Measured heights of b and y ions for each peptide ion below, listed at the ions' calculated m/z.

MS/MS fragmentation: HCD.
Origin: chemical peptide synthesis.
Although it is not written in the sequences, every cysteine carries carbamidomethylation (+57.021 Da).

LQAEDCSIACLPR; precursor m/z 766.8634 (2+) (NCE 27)
1291.577 | 100 y11+; 242.150 | 72 b2+; 616.324 | 50 y5+; 272.172 | 41 y2+; 1091.497 | 37 y9+
1220.540 | 34 y10+; 976.470 | 27 y8+; 816.440 | 24 y7+; 545.286 | 23 y4+; 313.187 | 22 b3+
385.256 | 20 y3+; 729.408 | 17 y6+; 442.230 | 7 b4+; 710.321 | 7 y12++; 557.257 | 6 b5+
175.119 | 5 y1+; 646.292 | 4 y11++; 917.403 | 3 b8+; 1148.471 | 3 b10+; 1261.555 | 3 b11+
717.287 | 2 b6+; 804.319 | 2 b7+; 988.440 | 2 b9+; 488.739 | 1 y8++

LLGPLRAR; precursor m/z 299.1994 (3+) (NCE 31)
335.211 | 100 y6++; 391.753 | 66 y7++; 175.119 | 21 y1+; 306.701 | 17 y5++; 246.156 | 8 y2+
669.415 | 5 y6+; 227.175 | 3 b2+; 515.341 | 3 y4+; 402.257 | 2 y3+; 612.394 | 2 y5+

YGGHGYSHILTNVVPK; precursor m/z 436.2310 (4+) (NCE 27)
244.166 | 100 y2+; 650.807 | 36 b12++; 430.178 | 35 b8++; 526.951 | 27 y15+++; 343.234 | 18 y3+
486.720 | 17 b9++; 147.113 | 16 y1+; 657.393 | 15 y6+; 593.786 | 13 b11++; 770.477 | 13 y7+
700.341 | 12 b13++; 543.262 | 11 b10++; 859.348 | 11 b8+; 442.302 | 6 y4+; 556.345 | 5 y5+
664.372 | 4 y12++; 488.937 | 3 y13+++; 507.944 | 3 y14+++; 722.289 | 3 b7+; 972.432 | 3 b9+
221.092 | 2 b2+; 287.121 | 2 b8+++; 324.816 | 2 b9+++; 362.510 | 2 b10+++; 415.172 | 2 b4+
434.207 | 2 b12+++; 883.561 | 2 y8+; 221.655 | 1 y4++

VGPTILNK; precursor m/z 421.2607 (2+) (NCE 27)
343.216 | 100 y6++; 742.446 | 39 y7+; 685.424 | 19 y6+; 588.372 | 17 y5+; 487.324 | 12 y4+
157.097 | 11 b2+; 374.240 | 11 y3+; 371.727 | 9 y7++; 261.156 | 7 y2+; 147.113 | 4 y1+

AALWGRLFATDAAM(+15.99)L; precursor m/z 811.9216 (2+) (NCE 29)
279.137 | 100 y2+; 1344.706 | 72 b13+; 601.819 | 57 b11++; 1202.632 | 49 b11+; 637.338 | 39 b12++
915.520 | 36 b8+; 1273.669 | 36 b12+; 986.557 | 31 b9+; 350.174 | 27 y3+; 1087.605 | 20 b10+
256.166 | 14 b3+; 768.452 | 14 b7+; 1181.598 | 13 y11+; 672.857 | 12 b13++; 655.367 | 10 b6+
421.212 | 8 y4+; 1367.678 | 8 y12+; 442.245 | 7 b4+; 143.081 | 6 b2+; 493.782 | 6 b9++
544.306 | 6 b10++; 536.238 | 5 y5+; 708.323 | 5 y7+; 746.374 | 5 b14++; 132.102 | 2 y1+
458.264 | 2 b8++; 499.266 | 2 b5+; 855.392 | 2 y8+; 1124.577 | 2 y10+; 1491.741 | 2 b14+
684.342 | 1 y12++

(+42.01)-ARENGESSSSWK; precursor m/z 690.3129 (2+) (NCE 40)
147.113 | 100 y1+; 699.306 | 62 b6+; 333.192 | 49 y2+; 270.156 | 47 b2+; 570.263 | 32 b5+
1047.434 | 24 b10+; 786.338 | 20 b7+; 513.242 | 18 b4+; 399.199 | 16 b3+; 960.402 | 15 b9+
420.224 | 14 y3+; 873.370 | 14 b8+; 681.320 | 7 y6+; 507.256 | 6 y4+; 524.221 | 6 b10++
350.156 | 5 b6++; 393.672 | 5 b7++; 594.288 | 3 y5+; 1233.513 | 3 b11+; 867.384 | 2 y8+
981.427 | 2 y9+; 810.363 | 1 y7+

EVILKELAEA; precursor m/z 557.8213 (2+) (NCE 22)
886.524 | 100 y8+; 773.440 | 71 y7+; 229.118 | 68 b2+; 660.356 | 57 y6+; 896.545 | 43 b8+
219.098 | 40 y2+; 513.297 | 33 b9++; 342.202 | 27 b3+; 443.766 | 26 y8++; 290.135 | 23 y3+
825.508 | 20 b7+; 1025.588 | 13 b9+; 455.286 | 10 b4+; 532.261 | 6 y5+; 448.776 | 5 b8++
403.219 | 3 y4+; 712.424 | 3 b6+; 387.224 | 2 y7++; 985.593 | 2 y9+